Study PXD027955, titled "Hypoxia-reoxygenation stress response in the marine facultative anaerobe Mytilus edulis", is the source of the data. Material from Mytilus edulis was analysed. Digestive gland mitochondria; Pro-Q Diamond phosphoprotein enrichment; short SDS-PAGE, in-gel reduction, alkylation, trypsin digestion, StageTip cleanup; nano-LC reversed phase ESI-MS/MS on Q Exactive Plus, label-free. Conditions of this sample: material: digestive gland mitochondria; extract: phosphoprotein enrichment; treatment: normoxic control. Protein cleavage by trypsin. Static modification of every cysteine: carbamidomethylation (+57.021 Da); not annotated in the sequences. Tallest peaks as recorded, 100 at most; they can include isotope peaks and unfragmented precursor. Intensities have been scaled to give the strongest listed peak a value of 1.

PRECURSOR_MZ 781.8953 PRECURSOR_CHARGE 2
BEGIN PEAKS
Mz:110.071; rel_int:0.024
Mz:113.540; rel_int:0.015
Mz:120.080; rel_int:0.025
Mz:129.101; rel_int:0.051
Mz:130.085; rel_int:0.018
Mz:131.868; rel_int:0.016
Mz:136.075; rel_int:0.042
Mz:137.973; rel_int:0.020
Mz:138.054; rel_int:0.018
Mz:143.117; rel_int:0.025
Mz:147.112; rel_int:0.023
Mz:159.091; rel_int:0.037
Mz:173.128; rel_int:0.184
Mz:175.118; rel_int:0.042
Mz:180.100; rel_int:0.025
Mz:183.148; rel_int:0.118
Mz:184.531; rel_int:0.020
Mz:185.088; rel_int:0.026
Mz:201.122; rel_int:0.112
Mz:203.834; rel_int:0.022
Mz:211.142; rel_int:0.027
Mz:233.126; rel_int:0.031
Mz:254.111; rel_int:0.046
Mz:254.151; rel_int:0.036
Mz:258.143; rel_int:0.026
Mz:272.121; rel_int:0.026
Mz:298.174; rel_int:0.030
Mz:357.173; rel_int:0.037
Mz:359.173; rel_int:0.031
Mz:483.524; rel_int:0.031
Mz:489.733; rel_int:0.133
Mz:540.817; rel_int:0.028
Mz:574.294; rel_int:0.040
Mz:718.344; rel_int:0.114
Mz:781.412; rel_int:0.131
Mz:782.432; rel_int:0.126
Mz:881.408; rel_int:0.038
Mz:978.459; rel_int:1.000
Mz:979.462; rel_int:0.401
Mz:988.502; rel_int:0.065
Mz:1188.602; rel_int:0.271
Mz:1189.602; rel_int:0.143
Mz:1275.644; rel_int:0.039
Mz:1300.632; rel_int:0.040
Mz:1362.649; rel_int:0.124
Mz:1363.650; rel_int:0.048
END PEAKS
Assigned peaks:
175.12 → y1 +R
574.29 → y5
718.34 → y7 +GS
881.41 → y8 +Y
978.46 → y9 +P
489.73 → y9++
1188.60 → y11 +PI
1362.65 → y13 +SS
201.12 → b2 +TV
357.17 → b4-H2O
173.13 → a2
183.15 → int PI-CO
211.14 → int PI
254.11 → int SSP-H2O
272.12 → int SSP
298.17 → int SPI
136.08 → imm. Y
979.46 → y9 iso1
1189.60 → y11 iso1
1363.65 → y13 iso1
First choice: TVSSPIPYGSPNTSR
Confidence: secure
Formula: C67H107N19O24; Calculated monoisotopic mass: 1561.7736 Da; Precursor mass error: +1.5 ppm; Explained intensity: 76%; Backbone bonds with an ion: 7 of 14; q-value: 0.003; Source protein: CCDC6 (MEDL_52665, A0A8S3UD39); Position in protein: 326-340; Residues whose order the peaks leave open: T1-V2, P5-I6, G9-S10, P11-S14